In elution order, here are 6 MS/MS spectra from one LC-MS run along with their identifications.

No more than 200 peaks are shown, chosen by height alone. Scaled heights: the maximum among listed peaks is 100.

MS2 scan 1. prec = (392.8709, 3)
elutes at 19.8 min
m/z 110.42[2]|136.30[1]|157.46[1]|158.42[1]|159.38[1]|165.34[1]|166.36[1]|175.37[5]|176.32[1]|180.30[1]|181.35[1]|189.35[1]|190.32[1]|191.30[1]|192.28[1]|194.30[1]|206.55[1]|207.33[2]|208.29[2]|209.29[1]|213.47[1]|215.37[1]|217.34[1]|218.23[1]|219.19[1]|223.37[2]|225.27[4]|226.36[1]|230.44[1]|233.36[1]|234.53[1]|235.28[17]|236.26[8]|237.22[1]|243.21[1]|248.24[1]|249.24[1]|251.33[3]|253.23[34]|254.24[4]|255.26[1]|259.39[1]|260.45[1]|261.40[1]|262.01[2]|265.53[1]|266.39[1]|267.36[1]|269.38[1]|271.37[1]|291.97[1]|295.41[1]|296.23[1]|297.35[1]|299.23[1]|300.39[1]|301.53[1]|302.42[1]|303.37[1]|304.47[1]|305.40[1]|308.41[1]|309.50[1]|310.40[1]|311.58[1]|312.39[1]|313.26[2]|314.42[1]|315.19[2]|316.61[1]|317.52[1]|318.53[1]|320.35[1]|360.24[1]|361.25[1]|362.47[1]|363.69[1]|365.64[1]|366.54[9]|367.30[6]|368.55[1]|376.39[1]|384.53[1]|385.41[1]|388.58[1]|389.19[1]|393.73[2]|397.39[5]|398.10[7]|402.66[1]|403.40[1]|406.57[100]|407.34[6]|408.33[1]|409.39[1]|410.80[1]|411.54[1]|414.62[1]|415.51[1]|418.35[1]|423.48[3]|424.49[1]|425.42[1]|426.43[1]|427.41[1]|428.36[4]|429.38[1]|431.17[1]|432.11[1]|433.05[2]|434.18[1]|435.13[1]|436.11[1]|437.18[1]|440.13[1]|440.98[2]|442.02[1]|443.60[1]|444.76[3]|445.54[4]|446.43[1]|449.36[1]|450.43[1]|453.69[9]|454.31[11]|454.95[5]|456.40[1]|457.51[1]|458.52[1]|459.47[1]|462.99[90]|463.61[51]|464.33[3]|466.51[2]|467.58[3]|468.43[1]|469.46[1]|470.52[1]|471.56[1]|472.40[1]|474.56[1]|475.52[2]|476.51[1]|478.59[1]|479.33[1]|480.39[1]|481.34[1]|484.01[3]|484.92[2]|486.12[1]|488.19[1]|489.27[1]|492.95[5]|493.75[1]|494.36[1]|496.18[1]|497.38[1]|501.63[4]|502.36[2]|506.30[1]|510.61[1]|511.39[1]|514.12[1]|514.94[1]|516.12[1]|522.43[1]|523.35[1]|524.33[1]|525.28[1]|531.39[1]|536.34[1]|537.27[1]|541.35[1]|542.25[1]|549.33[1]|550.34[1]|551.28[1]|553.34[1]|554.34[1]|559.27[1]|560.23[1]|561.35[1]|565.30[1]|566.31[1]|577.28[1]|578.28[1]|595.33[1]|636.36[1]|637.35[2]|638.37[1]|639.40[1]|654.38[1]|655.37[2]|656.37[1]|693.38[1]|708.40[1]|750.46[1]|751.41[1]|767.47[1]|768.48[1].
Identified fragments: 175.37 [y1 +R]; 445.54 [y3 +NR]; 223.37 [y3^2+]; 406.57 [y7^2+]; 462.99 [y8^2+ +L]; 253.23 [b2 +DH]; 366.54 [b3 +L]; 467.58 [b4 +T]; 235.28 [b2-H2O]; 446.43 [y3 M+1]; 468.43 [b4 M+1]
Best match: DHLTGAHNRR
Confidence: confident, 99%

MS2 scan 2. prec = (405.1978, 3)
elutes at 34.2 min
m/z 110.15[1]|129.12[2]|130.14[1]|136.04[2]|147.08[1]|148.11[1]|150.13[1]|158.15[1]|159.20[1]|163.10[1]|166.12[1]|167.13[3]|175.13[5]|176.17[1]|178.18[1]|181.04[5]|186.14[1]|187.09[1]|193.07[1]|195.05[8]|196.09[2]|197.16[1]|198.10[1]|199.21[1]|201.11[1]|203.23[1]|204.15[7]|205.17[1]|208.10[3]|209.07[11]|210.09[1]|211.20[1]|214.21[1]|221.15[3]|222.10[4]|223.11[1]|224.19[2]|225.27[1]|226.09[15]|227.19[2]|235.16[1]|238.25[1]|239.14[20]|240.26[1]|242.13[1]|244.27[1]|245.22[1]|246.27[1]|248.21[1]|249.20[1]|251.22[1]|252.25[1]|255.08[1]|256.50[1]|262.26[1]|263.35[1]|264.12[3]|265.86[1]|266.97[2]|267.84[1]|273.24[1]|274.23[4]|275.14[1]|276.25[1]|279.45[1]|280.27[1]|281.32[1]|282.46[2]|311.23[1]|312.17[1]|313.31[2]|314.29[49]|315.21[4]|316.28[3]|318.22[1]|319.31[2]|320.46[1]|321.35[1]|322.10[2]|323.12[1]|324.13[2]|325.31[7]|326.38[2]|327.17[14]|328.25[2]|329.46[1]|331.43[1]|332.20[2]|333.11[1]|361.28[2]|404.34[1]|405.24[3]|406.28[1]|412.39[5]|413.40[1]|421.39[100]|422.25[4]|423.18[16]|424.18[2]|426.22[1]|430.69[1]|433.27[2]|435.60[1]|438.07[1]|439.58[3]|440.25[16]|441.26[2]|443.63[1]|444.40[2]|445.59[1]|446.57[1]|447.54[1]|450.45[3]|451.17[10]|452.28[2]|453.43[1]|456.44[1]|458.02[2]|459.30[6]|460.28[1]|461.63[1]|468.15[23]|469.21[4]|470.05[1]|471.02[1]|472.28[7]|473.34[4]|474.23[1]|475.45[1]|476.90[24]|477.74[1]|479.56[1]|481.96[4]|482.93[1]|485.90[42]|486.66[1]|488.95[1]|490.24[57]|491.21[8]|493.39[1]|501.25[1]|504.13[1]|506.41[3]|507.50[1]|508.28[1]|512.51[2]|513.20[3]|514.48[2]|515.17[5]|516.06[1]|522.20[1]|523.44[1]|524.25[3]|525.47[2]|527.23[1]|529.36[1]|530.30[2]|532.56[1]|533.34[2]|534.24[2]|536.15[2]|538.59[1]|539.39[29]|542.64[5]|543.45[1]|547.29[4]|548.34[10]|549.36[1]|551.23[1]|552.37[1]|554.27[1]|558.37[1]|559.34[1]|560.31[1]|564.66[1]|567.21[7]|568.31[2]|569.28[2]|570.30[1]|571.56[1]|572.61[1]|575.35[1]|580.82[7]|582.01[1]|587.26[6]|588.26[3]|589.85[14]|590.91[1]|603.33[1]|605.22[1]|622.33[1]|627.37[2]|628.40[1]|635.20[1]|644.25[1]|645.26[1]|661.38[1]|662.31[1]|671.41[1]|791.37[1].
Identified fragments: 175.13 [y1 +R]; 274.23 [y2 +V]; 490.24 [y4 +ES]; 314.29 [y5^2+ +H]; 421.39 [y7^2+ +IT]; 485.90 [y8^2+ +E]; 587.26 [b5]; 472.28 [y4-H2O]; 476.90 [y8-H2O^2+]; 226.09 [b2-H2O]; 468.15 [b4-H2O]; 491.21 [y4 M+1]; 588.26 [b5 M+1]
Best match: ENEITHESVR
Confidence: confident, 99%

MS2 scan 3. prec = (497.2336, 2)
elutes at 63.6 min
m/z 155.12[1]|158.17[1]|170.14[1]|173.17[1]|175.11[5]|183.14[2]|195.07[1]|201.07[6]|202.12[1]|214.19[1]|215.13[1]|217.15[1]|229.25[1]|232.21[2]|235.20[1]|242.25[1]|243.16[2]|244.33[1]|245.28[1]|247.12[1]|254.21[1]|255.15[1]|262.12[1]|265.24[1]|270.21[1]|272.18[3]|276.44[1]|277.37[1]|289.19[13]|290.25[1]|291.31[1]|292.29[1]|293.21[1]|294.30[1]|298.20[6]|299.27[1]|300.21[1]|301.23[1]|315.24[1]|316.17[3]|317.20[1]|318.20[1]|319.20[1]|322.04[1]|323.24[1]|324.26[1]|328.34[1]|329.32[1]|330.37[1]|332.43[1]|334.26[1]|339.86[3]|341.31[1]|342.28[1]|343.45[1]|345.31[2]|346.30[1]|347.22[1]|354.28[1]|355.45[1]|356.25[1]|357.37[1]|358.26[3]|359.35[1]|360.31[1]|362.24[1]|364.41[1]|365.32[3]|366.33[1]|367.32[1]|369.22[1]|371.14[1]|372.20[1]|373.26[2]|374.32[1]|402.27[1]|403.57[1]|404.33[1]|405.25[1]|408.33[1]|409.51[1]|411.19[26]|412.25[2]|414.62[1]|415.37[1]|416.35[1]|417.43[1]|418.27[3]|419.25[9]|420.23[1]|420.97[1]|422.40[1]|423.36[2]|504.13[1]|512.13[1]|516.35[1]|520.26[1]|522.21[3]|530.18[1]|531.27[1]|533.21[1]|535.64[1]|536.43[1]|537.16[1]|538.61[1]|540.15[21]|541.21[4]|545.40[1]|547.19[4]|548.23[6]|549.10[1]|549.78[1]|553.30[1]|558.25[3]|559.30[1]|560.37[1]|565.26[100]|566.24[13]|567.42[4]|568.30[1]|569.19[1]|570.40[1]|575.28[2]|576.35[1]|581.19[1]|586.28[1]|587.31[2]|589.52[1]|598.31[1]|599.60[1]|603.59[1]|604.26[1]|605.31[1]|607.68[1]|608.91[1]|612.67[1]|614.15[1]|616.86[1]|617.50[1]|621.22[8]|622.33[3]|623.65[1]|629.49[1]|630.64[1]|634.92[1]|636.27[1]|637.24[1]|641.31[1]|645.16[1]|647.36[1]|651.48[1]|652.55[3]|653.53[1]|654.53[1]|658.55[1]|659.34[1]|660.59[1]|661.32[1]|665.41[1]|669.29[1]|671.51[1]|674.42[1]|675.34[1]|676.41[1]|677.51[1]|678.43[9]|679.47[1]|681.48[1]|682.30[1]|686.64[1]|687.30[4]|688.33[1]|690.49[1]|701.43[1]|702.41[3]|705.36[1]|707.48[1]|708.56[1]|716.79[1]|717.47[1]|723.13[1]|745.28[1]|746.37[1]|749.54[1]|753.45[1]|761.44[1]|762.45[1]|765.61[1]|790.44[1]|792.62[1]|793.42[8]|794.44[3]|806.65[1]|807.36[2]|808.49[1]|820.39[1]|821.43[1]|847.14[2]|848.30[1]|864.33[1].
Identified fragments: 175.11 [y1 +R]; 289.19 [y2 +N]; 565.26 [y4 +EF]; 678.43 [y5 +I]; 339.86 [y5^2+]; 793.42 [y6 +D]; 201.07 [b2 +EA]; 316.17 [b3 +D]; 558.25 [b5 +IE]; 272.18 [y2-NH3]; 418.27 [y3-H2O]; 419.25 [y3-NH3]; 548.23 [y4-NH3]; 183.14 [b2-H2O]; 298.20 [b3-H2O]; 411.19 [b4-H2O]; 540.15 [b5-H2O]; 687.30 [b6-H2O]; 412.25 [b4-H2O M+1]; 420.23 [y3-NH3 M+1]; 541.21 [b5-H2O M+1]; 549.10 [y4-NH3 M+1]; 559.30 [b5 M+1]; 566.24 [y4 M+1]; 679.47 [y5 M+1]; 688.33 [b6-H2O M+1]; 794.44 [y6 M+1]
Best match: EADIEFNR
Confidence: confident, 99%

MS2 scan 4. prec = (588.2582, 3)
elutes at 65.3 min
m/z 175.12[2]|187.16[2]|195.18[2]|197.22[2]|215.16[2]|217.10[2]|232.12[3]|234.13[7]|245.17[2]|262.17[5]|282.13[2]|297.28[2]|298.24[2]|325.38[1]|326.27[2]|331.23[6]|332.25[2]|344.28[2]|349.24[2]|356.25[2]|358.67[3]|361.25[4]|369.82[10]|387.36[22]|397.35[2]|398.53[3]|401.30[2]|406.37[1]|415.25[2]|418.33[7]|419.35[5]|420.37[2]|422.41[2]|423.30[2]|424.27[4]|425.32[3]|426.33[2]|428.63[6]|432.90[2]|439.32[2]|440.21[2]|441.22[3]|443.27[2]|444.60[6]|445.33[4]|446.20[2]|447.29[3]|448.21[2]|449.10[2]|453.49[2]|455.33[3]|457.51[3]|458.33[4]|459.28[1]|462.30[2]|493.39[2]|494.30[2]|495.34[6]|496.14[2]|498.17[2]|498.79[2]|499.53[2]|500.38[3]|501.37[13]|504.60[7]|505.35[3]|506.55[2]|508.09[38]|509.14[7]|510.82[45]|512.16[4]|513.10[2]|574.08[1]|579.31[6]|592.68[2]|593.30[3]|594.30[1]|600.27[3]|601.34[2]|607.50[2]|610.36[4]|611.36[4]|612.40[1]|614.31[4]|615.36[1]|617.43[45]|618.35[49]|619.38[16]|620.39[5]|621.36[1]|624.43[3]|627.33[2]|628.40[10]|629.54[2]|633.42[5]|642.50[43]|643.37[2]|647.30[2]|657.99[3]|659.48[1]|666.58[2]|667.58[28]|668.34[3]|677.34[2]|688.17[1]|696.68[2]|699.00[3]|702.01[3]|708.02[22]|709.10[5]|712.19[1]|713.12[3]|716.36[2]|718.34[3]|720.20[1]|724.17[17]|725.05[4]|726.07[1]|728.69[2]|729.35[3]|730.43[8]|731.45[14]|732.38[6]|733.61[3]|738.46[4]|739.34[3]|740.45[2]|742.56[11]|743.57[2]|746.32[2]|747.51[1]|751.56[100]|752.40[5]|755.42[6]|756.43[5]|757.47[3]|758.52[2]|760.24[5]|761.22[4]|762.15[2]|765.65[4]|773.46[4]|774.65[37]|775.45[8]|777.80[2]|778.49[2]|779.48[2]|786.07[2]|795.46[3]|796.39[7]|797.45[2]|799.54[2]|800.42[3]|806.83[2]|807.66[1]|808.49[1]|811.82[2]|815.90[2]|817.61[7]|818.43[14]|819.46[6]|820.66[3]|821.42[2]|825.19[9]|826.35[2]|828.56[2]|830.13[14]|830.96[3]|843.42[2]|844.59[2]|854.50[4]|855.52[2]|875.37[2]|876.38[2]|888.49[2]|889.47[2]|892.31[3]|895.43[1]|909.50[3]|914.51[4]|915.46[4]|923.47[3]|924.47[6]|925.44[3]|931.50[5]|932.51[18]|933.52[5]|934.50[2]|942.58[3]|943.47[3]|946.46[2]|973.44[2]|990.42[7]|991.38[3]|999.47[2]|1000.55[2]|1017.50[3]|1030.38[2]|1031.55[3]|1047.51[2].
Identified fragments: 175.12 [y1 +R]; 361.25 [y3 +VS]; 508.09 [y4 +F]; 579.31 [y5 +A]; 773.46 [y7 +GH]; 387.36 [y7^2+]; 888.49 [y8 +D]; 1017.50 [y9 +E]; 642.50 [y11^2+ +HE]; 708.02 [y12^2+ +M]; 825.19 [y14^2+ +FS]; 617.43 [b5]; 990.42 [b8 +EED]; 628.40 [b11^2+ +GHA]; 501.37 [b13^3+ or y13^3+]; 742.56 [b13-H2O^2+ or y13-H2O^2+]; 751.56 [y13^2+ or b13^2+]; 509.14 [y4 M+1]; 889.47 [y8 M+1]; 991.38 [b8 M+1]
Best match: NFSMHEEDGHAFVSR
Confidence: confident, 99%

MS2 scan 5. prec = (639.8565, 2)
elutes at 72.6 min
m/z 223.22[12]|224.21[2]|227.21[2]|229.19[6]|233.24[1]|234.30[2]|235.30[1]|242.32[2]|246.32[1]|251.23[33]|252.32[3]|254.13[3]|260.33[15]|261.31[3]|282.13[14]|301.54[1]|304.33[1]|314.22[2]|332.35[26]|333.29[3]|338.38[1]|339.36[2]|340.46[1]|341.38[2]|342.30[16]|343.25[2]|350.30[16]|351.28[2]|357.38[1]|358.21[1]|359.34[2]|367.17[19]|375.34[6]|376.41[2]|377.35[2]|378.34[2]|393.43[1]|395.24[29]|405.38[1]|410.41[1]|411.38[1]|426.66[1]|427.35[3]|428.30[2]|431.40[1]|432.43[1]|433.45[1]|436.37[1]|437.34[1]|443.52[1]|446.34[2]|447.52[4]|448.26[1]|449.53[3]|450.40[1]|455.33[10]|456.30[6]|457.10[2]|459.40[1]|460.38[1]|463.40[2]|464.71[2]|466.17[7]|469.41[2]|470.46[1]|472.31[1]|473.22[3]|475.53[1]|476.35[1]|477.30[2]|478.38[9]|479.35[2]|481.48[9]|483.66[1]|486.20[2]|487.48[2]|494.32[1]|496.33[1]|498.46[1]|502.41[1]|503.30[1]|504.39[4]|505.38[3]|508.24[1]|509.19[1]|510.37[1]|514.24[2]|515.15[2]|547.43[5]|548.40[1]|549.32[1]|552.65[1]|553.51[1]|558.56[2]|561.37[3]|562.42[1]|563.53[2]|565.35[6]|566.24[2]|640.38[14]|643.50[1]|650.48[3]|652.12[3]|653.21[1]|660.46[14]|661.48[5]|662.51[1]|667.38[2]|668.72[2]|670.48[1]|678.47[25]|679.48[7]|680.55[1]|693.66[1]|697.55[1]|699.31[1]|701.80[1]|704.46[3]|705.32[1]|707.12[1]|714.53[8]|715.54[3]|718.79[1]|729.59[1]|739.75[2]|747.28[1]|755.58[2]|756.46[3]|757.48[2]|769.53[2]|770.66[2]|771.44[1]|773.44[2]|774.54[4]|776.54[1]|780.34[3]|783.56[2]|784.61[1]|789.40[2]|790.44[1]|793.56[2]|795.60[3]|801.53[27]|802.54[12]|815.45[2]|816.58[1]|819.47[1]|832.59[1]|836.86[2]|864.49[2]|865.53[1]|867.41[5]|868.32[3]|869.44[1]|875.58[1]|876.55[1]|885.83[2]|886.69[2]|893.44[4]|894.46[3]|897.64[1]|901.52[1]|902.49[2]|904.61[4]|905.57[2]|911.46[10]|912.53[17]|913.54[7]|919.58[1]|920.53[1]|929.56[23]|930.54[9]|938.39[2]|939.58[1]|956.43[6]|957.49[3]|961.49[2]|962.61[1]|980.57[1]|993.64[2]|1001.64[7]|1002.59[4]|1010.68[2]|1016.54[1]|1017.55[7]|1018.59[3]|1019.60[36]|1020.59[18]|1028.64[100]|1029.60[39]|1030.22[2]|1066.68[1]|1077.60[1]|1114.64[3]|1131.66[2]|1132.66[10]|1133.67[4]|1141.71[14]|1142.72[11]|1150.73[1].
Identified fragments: 260.33 [y2 +LK]; 375.34 [y3 +D]; 504.39 [y4 +E]; 714.53 [y6 +LP]; 801.53 [y7 +S]; 929.56 [y8 +Q]; 1028.64 [y9 +V]; 1141.71 [y10 +L]; 251.23 [b2 +HL]; 350.30 [b3 +V]; 478.38 [b4 +Q]; 565.35 [b5 +S]; 678.47 [b6 +L]; 904.61 [b8 +PE]; 1019.60 [b9 +D]; 1132.66 [b10 +L]; 783.56 [y7-H2O]; 911.46 [y8-H2O]; 912.53 [y8-NH3]; 1010.68 [y9-H2O]; 332.35 [b3-H2O]; 547.43 [b5-H2O]; 660.46 [b6-H2O]; 1001.64 [b9-H2O]; 1114.64 [b10-H2O]; 223.22 [a2]; 650.48 [a6]; 351.28 [b3 M+1]; 376.41 [y3 M+1]; 479.35 [b4 M+1]; 566.24 [b5 M+1]; 679.48 [b6 M+1]; 715.54 [y6 M+1]; 784.61 [y7-H2O M+1]; 802.54 [y7 M+1]; 905.57 [b8 M+1]; 913.54 [y8-NH3 M+1]; 930.54 [y8 M+1]; 1020.59 [b9 M+1]; 1029.60 [y9 M+1]; 1133.67 [b10 M+1]; 1142.72 [y10 M+1]
Best match: HLVQSLPEDLK
Confidence: confident, 99%

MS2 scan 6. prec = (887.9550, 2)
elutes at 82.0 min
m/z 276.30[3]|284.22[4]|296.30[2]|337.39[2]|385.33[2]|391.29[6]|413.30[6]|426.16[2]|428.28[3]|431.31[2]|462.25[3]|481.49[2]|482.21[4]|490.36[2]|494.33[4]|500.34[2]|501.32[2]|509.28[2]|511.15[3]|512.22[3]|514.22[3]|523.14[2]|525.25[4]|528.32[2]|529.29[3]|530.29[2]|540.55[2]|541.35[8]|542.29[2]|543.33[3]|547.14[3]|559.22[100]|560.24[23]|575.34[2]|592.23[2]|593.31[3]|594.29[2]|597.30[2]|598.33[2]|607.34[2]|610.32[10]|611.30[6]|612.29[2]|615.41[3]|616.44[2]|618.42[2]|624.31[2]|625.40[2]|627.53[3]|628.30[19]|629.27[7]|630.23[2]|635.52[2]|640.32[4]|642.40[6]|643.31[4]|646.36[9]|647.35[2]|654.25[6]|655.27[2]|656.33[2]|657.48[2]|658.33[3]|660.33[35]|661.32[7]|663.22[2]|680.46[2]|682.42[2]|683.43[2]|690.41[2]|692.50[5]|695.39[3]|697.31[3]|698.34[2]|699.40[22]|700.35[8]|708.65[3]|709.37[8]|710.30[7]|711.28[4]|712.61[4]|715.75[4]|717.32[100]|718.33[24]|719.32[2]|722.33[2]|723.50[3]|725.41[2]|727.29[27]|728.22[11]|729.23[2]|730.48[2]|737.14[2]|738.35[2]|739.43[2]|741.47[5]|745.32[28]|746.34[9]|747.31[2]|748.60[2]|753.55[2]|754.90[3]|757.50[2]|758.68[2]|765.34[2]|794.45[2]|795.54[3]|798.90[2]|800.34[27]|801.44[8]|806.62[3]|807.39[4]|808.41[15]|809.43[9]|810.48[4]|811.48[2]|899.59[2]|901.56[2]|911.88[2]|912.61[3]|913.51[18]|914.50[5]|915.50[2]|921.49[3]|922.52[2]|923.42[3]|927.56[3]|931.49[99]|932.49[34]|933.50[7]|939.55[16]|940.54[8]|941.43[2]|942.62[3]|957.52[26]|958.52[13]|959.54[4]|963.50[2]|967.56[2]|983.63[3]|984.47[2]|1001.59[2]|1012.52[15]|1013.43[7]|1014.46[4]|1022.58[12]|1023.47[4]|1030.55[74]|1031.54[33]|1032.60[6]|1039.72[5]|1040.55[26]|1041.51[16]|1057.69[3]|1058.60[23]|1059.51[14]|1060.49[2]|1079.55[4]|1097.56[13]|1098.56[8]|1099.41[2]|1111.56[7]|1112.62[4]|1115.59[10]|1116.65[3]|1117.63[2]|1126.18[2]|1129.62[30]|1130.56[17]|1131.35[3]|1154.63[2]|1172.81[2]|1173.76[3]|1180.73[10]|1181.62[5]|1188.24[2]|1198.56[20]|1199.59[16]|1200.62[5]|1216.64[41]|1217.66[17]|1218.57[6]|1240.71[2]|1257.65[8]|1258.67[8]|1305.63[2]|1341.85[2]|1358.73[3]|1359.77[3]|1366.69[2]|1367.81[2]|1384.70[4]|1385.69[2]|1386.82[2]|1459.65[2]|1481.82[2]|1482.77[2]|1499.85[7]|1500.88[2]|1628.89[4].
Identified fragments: 276.30 [y2 +EK]; 391.29 [y3 +D]; 462.25 [y4 +A]; 559.22 [y5 +P]; 660.33 [y6 +T]; 717.32 [y7 +G]; 931.49 [y9 +LT]; 1030.55 [y10 +V]; 1129.62 [y11 +V]; 1257.65 [y12 +Q]; 1358.73 [y13 +T]; 646.36 [b6]; 745.32 [b7 +V]; 957.52 [b9 +VL]; 1058.60 [b10 +T]; 1115.59 [b11 +G]; 1216.64 [b12 +T]; 1384.70 [b14 +PA]; 1499.85 [b15 +D]; 1628.89 [b16 +E]; 541.35 [y5-H2O]; 699.40 [y7-H2O]; 800.34 [y8-H2O]; 913.51 [y9-H2O]; 1012.52 [y10-H2O]; 1111.56 [y11-H2O]; 500.34 [b5-H2O]; 628.30 [b6-H2O]; 727.29 [b7-H2O]; 939.55 [b9-H2O]; 1040.55 [b10-H2O]; 1097.56 [b11-H2O]; 1198.56 [b12-H2O]; 1482.77 [b15-NH3]; 560.24 [y5 M+1]; 647.35 [b6 M+1]; 661.32 [y6 M+1]; 718.33 [y7 M+1]; 728.22 [b7-H2O M+1]; 746.34 [b7 M+1]; 932.49 [y9 M+1]; 958.52 [b9 M+1]; 1031.54 [y10 M+1]; 1059.51 [b10 M+1]; 1116.65 [b11 M+1]; 1130.56 [y11 M+1]; 1217.66 [b12 M+1]; 1258.67 [y12 M+1]; 1359.77 [y13 M+1]; 1385.69 [b14 M+1]; 1500.88 [b15 M+1]
Best match: VSETTQVVLTGTPADEK
Confidence: confident, 99%

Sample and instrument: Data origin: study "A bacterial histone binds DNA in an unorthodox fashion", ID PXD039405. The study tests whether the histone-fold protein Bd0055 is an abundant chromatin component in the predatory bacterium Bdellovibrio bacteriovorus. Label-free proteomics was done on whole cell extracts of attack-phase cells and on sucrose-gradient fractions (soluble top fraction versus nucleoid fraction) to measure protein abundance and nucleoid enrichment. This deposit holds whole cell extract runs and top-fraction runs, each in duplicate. Whole cell extracts or sucrose-gradient fractions digested with LysC/trypsin (iST PreOmics kit); nano-LC C18 with DMSO/formic acid gradients; data-dependent positive mode on Q Exactive (HCD) or LTQ Orbitrap Velos (CID); MaxQuant label-free quantification. Recorded for this sample: organism: Bdellovibrio bacteriovorus; material: cells; extract: sucrose gradient top fraction (soluble cytosolic proteins); method: LTQ Orbitrap Velos, CID, 120 min stepped gradient. The digest was prepared with trypsin. The technique used to fragment the peptides was CID. Expect fragment mass errors of up to 0.5 m/z.